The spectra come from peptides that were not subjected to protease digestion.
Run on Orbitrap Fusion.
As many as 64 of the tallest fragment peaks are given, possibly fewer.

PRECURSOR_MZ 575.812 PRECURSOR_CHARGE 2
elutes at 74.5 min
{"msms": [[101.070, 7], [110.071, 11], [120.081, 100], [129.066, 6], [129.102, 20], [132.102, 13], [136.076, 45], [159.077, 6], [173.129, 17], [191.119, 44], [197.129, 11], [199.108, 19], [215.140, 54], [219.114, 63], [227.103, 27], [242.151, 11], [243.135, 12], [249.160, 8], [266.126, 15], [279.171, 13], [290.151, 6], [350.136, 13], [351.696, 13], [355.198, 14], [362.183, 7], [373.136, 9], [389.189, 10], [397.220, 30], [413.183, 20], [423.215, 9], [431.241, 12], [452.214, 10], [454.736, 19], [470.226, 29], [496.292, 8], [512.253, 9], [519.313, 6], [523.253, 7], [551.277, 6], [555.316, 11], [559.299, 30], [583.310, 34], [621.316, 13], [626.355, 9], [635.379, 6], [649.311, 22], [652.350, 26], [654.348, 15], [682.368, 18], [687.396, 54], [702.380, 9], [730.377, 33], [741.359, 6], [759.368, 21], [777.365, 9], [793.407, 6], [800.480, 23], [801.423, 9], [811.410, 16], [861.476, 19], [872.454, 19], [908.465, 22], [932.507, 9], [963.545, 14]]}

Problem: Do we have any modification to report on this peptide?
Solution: No modification to report.

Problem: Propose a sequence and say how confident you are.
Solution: FAAPEKDIFL (prob. 99%)

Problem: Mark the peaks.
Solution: 120.08: imm. F, 132.10: y1, 191.12: a2, 219.11: b2, 279.17: y2, 290.15: b3, 355.20: internal PEK, 431.24: y7 2+, 470.23: internal PEKD, 583.31: internal PEKDI, 635.38: y5, 730.38: internal PEKDIF, 741.36: b7-H2O, 759.37: b7, 861.48: y7, 872.45: b8, 932.51: y8